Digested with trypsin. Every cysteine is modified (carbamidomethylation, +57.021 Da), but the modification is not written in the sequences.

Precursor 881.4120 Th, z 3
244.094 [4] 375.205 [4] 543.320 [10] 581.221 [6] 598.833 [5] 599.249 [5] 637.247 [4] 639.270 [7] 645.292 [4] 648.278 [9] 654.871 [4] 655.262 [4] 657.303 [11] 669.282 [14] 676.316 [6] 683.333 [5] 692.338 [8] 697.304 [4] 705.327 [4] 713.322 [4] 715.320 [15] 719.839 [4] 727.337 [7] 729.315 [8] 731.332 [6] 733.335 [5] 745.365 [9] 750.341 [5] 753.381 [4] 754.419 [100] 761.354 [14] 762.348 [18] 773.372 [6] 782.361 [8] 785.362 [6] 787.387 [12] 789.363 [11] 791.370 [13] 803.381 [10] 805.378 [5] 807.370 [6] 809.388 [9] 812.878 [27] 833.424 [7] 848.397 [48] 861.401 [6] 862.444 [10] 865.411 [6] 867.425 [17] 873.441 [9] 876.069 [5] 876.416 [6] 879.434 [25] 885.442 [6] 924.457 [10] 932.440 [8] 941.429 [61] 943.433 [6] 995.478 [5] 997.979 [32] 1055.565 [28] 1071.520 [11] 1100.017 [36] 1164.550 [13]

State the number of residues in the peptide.
The peptide has 24 residues.

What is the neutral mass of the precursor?
It comes to 2641.214 Da, via (m/z − 1.00728) × 3.

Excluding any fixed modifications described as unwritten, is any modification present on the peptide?
The answer is no.

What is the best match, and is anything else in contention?
GDAAEGFLWATSFYMAHEDTPGIR, near certain

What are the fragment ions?
941.429,y(16)++
848.397,y(15)++
1100.017,y(19)++
997.979,y(17)++
812.878,y(14)++
762.348,y(13)++
761.354,b(8)
1164.550,y(20)++
787.387,y(7)
1071.520,y(18)++
543.320,y(5)
924.457,y(8)
932.440,y(16)-H2O++
995.478,y(9)
645.292,y(11)++
244.094,b(3)

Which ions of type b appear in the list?
b3 and b8.

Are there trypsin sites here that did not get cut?
No site was missed.

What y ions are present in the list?
y5, y7, y8, y9, y11, y13, y14, y15, y16, y17, y18, y19 and y20.